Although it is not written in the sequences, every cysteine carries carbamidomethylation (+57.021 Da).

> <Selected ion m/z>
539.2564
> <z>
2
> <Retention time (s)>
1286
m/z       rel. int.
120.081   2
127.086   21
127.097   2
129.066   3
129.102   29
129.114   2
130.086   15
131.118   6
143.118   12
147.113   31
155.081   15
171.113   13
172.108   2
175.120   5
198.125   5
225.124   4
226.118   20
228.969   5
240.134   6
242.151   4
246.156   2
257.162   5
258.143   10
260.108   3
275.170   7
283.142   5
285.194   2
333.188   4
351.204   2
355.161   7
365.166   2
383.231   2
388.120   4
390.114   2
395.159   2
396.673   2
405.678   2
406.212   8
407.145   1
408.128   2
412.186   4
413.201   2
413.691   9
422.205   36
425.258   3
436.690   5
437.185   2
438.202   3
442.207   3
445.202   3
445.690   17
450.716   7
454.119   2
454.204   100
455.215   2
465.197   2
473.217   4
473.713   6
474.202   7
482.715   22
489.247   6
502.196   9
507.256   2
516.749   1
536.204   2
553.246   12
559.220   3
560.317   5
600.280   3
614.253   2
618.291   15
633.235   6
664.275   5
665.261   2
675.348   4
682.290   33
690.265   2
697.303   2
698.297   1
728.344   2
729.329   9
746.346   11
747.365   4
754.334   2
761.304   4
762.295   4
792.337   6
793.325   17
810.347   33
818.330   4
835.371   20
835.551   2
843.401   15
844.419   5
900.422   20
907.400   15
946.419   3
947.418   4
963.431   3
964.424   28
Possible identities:
- LGPQEM(ox)MQK (0.90)
- LGPQEMM(ox)QK (0.10)
These differ only in where the modification sits.
PTMs: oxidation on M6; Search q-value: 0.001; Residues the ladder does not order: none
Peak labels for the first candidate: 454.204 [y7++], 422.205 [y7-CH4SO++], 810.347 [y6], 682.290 [y5], 147.113 [y1], 129.102 [y1-H2O], 964.424 [y8], 482.715 [y8++], 127.086 [GP-CO internal], 900.422 [y8-CH4SO], 226.118 [PQ internal], 445.690 [y7-NH3++], 793.325 [y6-NH3], 618.291 [y5-CH4SO], 130.086 [y1-NH3], 843.401 [y7-CH4SO], 155.081 [GP internal], 907.400 [y7], 171.113 [b2], 553.246 [y4], 143.118 [a2], 746.346 [y6-CH4SO], 258.143 [y2-NH3], 502.196 [PQEM(ox) internal], 406.212 [y3], 450.716 [y8-CH4SO++], 275.170 [y2], 474.202 [y8-NH3++], 355.161 [PQE internal], 473.713 [y8-H2O++], 489.247 [y4-CH4SO], 792.337 [y6-H2O], 633.235 [PQEM(ox)M internal], 664.275 [y5-H2O], 257.162 [y2-H2O], 198.125 [PQ-CO internal], 283.142 [GPQ internal], 946.419 [y8-H2O], 260.108 [MQ internal], 445.202 [y7-H2O++], 396.673 [y6-H2O++], 405.678 [y6++], 507.256 [b5-H2O], 665.261 [y5-NH3], 390.114 [EM(ox)M-H2O internal], 408.128 [EM(ox)M internal]

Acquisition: Conditions of this sample: organism: Metallosphaera javensis and Candidatus Micrarchaeota ARM-1; material: whole cells; treatment: co-culture with symbiont ARM-1. Enzyme used for proteolysis: trypsin. Which instrument and fragmentation? Orbitrap Exploris 480 and HCD.